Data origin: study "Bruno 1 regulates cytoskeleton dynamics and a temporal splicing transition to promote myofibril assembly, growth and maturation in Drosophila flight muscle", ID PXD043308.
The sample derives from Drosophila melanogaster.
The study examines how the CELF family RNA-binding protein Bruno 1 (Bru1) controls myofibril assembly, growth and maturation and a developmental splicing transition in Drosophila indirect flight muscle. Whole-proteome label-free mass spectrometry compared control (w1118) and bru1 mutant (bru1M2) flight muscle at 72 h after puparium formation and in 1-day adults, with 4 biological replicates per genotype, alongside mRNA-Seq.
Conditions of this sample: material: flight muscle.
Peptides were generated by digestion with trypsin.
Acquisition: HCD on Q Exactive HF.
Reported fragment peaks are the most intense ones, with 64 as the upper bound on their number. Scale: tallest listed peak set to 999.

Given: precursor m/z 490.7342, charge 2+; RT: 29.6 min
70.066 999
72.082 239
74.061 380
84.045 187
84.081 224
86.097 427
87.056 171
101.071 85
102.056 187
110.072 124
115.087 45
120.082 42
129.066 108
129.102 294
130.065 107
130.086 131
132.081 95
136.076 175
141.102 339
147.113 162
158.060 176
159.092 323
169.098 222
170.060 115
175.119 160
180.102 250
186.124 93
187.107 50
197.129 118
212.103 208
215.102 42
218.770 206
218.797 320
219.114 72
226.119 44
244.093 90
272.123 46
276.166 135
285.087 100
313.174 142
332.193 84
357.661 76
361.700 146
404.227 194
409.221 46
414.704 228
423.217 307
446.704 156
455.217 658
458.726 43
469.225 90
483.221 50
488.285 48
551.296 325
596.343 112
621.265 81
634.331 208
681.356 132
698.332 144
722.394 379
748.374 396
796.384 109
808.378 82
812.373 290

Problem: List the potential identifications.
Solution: APNM[Oxidation]FQTR (firm, 99%)

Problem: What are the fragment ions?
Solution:
70.066 imm(P)
74.061 imm(T)
84.045 imm(Q-17)
87.056 imm(N)
101.071 imm(Q)
120.082 imm(F)
141.102 a2
169.098 b2
175.119 y1
276.166 y2
404.227 y3
423.217 y7-64(2+)
446.704 y7-17(2+)
455.217 y7(2+)
551.296 y4
634.331 y5-64
698.332 y5
748.374 y6-64
812.373 y6

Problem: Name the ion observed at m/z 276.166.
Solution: It is y2 at m/z 276.166: the last 2 residues (TR), charge 1+.

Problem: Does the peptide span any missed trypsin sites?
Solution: The peptide contains none.